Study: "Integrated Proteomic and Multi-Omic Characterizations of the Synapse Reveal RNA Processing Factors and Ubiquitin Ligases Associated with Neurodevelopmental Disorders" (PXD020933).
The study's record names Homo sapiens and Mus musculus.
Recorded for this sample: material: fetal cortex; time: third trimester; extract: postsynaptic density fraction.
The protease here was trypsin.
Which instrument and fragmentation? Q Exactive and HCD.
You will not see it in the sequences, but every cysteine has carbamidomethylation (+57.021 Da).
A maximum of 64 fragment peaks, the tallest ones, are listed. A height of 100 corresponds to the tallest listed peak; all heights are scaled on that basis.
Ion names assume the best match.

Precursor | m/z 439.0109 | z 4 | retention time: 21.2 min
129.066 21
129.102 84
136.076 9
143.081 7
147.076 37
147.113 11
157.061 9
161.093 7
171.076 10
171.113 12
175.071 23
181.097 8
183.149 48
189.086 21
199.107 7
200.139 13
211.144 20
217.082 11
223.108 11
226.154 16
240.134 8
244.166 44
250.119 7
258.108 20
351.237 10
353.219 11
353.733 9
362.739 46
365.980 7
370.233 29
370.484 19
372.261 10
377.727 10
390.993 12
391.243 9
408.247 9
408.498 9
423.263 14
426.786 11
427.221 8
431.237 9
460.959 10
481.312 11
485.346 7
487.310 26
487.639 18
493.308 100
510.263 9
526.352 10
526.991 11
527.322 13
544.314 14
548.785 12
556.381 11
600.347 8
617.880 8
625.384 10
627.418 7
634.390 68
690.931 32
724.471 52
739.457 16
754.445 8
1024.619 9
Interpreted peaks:
y14^3: 493.308
y1-H2O: 129.102
y12^2: 634.390
y7: 724.471
int PL-CO: 183.149
y7^2: 362.739
y2: 244.166
a2: 147.076
y13^2: 690.931
y14^4: 370.233
b2: 175.071
int ST: 189.086
int PL: 211.144
b3-H2O: 258.108
y14^4 iso1: 370.484
y14^2: 739.457
y2-H2O: 226.154
y12^3: 423.263
int AK: 200.139
y15^3 iso1: 527.322
int TP-CO: 171.113
int PAAL: 353.219
y15^3: 526.991
int SE: 217.082
y1: 147.113
y5: 556.381
int PAALK: 481.312
y8^2: 426.786
int ST-H2O: 171.076
y10^2: 526.352
y13^3: 460.959
y3: 372.261
y10^3: 351.237
y12-H2O^2: 625.384
b2-H2O: 157.061
int PLSE: 427.221
int TP-H2O: 181.097
int PAA: 240.134
int ST-CO: 161.093
int AA: 143.081
y6: 627.418
int TP: 199.107
y4: 485.346
Suggested sequence: SSTPLSEAKKPAALKPK (very high)
Modifications: none; Elemental formula: C78H137N21O24; Calculated mass: 1752.0145 Da; Error: -0.0 ppm; Share of listed intensity explained: 80%; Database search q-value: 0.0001; Protein: Microtubule-associated protein 1B (MAP1B, P46821); Location: 742-758; Organism: Homo sapiens